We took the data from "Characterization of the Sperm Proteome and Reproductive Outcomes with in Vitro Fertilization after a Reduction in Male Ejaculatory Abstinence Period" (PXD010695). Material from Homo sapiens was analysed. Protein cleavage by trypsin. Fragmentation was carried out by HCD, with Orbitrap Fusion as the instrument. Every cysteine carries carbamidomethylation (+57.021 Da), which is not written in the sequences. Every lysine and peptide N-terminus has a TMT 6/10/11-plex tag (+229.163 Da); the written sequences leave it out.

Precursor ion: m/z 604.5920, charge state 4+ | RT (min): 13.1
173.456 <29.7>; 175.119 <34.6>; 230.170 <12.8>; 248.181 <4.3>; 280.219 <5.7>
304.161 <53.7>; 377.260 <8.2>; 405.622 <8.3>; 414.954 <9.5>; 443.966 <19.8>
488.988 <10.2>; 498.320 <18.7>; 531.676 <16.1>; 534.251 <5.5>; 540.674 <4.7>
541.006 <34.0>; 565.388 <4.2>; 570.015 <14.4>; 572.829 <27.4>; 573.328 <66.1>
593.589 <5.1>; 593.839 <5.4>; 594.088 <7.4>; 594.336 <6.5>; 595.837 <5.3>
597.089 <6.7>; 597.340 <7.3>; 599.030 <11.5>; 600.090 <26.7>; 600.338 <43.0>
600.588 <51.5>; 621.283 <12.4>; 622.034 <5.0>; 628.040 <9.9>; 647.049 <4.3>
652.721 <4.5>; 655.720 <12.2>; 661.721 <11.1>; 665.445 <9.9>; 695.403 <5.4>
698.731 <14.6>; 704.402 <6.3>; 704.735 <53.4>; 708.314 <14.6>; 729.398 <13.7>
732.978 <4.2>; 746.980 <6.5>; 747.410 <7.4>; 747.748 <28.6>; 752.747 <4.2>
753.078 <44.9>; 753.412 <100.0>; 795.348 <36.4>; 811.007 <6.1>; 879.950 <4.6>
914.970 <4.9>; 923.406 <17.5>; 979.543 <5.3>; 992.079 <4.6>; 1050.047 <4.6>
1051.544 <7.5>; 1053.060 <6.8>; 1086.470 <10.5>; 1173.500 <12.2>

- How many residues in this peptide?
  15 residues.

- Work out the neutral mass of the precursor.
  In daltons, 2414.339, from (m/z − 1.00728) × 4.

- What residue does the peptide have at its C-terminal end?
  The residue is arginine (R).

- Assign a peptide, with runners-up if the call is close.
  KANKISYQSSSTEER
Certainty: high
Other candidates: none in contention

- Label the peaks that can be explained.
  175.119,y1
230.170,intact tag
304.161,y2
377.260,b4^3
414.954,b5^3
443.966,b6^3
498.320,b7^3
534.251,y4
541.006,b8^3
565.388,b4^2
570.015,b9^3
599.030,b10^3
600.090,precursor-H2O^4
600.338,precursor-NH3^4
600.588,precursor-NH3^4 iso1
621.283,y5
628.040,b11^3
661.721,b12^3
665.445,b6^2
704.735,b13^3
708.314,y6
746.980,b7^2
747.748,b14^3
795.348,y7
811.007,b8^2
914.970,y14^2
923.406,y8
992.079,b12^2
1086.470,y9
1173.500,y10

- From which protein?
  Semenogelin-1 (SEMG1, P04279), residues 282 to 296.

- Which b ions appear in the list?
  b4, b5, b6, b7, b8, b9, b10, b11, b12, b13 and b14.

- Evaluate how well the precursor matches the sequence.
  Using the theoretical m/z of 604.5916, one obtains an error of +0.6 ppm.